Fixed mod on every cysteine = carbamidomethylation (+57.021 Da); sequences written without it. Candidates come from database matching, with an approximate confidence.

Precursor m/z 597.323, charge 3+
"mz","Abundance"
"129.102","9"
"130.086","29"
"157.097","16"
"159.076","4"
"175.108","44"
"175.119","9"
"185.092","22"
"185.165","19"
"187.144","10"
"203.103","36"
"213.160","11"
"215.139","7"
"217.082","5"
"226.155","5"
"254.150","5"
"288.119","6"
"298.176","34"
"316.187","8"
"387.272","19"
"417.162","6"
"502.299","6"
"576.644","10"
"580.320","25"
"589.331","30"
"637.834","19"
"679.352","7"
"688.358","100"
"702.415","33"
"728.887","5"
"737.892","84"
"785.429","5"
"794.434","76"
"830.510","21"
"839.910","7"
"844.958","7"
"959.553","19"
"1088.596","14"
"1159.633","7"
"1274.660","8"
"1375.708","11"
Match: TTLVTDAEEKLSDVLR [99%]
Mods: none; Elemental formula: C76H132N20O29; Theoretical neutral mass: 1788.9469 Da; Share of listed intensity explained: 89%; Bond coverage: 14 of 15; From protein: Aldehyde oxidoreductase (SMUL_2101, A0AA86AMD8); Position in protein: 13-28; Precursor neutral mass: 1788.947 Da
Explained peaks:
688.358 → y12++
737.892 → y13++
794.434 → y14++
175.108 → a2+
203.103 → b2+
298.176 → b3-H2O+
702.415 → y6+
589.331 → y5+
580.320 → y10++
185.092 → b2-H2O+
830.510 → y7+
387.272 → y3+
637.834 → y11++
185.165 → internal LV-CO
959.553 → y8+
1088.596 → y9+
213.160 → internal LV
1375.708 → y12+
187.144 → internal TL-CO
175.119 → y1+
1274.660 → y11+
316.187 → b3+
679.352 → y12-H2O++
1159.633 → y10+
844.958 → y15++
215.139 → internal TL
288.119 → internal TDA
417.162 → internal TDAE
502.299 → y4+
728.887 → y13-H2O++
785.429 → y14-H2O++
217.082 → internal TD

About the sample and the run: Organisms in this study: Sulfurospirillum multivorans and Sulfurospirillum cavolei NBRC 109482. The peptides result from digestion with trypsin. Measured on Orbitrap Fusion (HCD).